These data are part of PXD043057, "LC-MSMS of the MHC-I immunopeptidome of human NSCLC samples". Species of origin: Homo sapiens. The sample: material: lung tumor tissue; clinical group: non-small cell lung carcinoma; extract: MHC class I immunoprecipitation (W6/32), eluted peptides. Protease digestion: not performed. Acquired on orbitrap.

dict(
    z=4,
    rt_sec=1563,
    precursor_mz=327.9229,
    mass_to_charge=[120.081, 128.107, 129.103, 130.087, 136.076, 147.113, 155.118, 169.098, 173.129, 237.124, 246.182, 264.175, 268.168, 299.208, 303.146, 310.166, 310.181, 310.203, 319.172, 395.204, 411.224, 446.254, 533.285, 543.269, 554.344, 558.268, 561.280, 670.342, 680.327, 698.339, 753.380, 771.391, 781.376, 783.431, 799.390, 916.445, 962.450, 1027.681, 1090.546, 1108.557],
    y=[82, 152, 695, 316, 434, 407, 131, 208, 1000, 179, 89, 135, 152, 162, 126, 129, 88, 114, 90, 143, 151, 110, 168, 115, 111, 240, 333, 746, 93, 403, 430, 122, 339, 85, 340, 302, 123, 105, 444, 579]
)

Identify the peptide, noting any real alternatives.
SIYRGPSHTYK
Conf.: confident, 99%
Not ruled out: none found

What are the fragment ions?
| m/z | ion |
|---|---|
| 129.103 | y1-H2O |
| 130.087 | y1-NH3 |
| 136.076 | imm(Y) |
| 147.113 | y1 |
| 173.129 | a2 |
| 310.181 | y2 |
| 395.204 | y7++ |
| 411.224 | y3 |
| 771.391 | y7-H2O |
| 1090.546 | y9-H2O |
| 1108.557 | y9 |

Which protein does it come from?
Fibronectin type III domain-containing protein 3B (FNDC3B, Q53EP0), residues 1006 to 1016.